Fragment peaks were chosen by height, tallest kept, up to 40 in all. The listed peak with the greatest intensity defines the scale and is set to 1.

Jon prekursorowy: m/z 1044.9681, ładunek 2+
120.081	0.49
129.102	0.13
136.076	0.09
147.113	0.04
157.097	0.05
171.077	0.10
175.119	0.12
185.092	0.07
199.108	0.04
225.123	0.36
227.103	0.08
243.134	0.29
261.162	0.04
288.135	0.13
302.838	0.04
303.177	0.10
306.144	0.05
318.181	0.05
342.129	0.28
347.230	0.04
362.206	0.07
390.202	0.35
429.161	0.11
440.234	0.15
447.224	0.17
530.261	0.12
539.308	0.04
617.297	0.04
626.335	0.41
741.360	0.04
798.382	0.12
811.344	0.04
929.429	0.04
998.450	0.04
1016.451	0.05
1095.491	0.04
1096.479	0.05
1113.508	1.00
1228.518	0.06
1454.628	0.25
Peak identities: y1 = 175.119, y2 = 303.177, y3 = 440.234, y4 = 539.308, y5 = 626.335, y6 = 741.360, y7 = 798.382, y8 = 929.429, y9 = 1016.451, y10 = 1113.508, y11 = 1228.518, y13 = 1454.628, b2 = 243.134, b3 = 390.202, b4 = 447.224, y9-H2O = 998.450, y10-H2O = 1095.491, y10-NH3 = 1096.479, b2-H2O = 225.123, b5-H2O = 530.261, b6-H2O = 617.297, a3 = 362.206, int SP-CO = 157.097, int SP = 185.092, int PE-CO = 199.108, int PE = 227.103, int LF = 261.162, int FGT-H2O = 288.135, int FGT = 306.144, int LFG = 318.181, int PED = 342.129, int SPED = 429.161, imm F = 120.081
Shortlist:
- [+42.0106]-SLFGTSPEDPSMGDSVHQR, 0.99
PTMs: acetylation on the N-terminus | Molecular formula: C87H133N25O33S | Calculated monoisotopic mass: 2087.9218 Da | Explained intensity: 92%

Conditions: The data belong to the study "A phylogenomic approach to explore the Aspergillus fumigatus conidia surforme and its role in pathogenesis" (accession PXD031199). The digestion used trypsin. The instrument was Q Exactive HF.